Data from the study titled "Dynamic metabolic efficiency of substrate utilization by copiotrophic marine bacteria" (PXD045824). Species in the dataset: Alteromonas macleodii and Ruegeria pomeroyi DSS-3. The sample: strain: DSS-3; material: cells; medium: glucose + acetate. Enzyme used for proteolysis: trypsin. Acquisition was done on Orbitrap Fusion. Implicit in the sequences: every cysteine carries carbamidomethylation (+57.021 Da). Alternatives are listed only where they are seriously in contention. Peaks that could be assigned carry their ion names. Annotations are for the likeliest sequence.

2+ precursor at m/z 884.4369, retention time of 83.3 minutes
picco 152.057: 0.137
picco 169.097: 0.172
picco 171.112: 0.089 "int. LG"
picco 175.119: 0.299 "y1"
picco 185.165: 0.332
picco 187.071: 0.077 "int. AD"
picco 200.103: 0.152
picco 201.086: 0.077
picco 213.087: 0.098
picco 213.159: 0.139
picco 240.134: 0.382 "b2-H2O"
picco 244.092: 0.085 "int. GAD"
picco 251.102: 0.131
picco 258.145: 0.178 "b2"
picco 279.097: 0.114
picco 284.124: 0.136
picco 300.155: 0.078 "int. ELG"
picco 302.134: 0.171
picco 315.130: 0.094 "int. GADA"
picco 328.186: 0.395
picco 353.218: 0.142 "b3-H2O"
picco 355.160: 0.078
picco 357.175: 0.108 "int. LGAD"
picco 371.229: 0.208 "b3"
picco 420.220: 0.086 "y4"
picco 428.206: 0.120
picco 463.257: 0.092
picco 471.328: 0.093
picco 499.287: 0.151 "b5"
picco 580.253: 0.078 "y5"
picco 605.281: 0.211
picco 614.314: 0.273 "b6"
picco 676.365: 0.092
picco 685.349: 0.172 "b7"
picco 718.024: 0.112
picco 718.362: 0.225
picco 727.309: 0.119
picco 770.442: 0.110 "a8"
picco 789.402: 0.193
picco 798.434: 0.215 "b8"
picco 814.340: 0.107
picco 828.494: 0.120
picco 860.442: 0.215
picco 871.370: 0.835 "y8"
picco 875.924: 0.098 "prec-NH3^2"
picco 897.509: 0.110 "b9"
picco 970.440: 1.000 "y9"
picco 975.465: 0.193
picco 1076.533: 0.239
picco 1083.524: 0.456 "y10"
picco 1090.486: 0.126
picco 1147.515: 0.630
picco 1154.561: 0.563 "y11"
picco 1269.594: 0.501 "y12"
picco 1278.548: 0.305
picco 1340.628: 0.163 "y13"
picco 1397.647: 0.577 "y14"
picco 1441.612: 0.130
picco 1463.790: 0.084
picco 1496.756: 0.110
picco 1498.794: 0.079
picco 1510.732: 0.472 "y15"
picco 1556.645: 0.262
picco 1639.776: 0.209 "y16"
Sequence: KELGADAIVGSFCGTSR
Confidence: 99%
Mods: only the fixed ones | Elemental formula: C74H122N22O26S | Precursor mass error: -1.6 ppm | Bonds covered: 12 of 16 | Protein's organism: Ruegeria pomeroyi | Observed mass: 1766.859 Da
Looks chimeric with: VIDYMGDDAAICQAAR, charge 2, m/z 884.90; its peaks: 213.159 [b2]; 328.186 [b3]; 605.281 [y5]; 718.362 [y6]; 789.402 [y7]; 860.442 [y8]; 975.465 [y9]; 1090.486 [y10]; 1147.515 [y11]; 1278.548 [y12]; 1441.612 [y13]; 1556.645 [y14]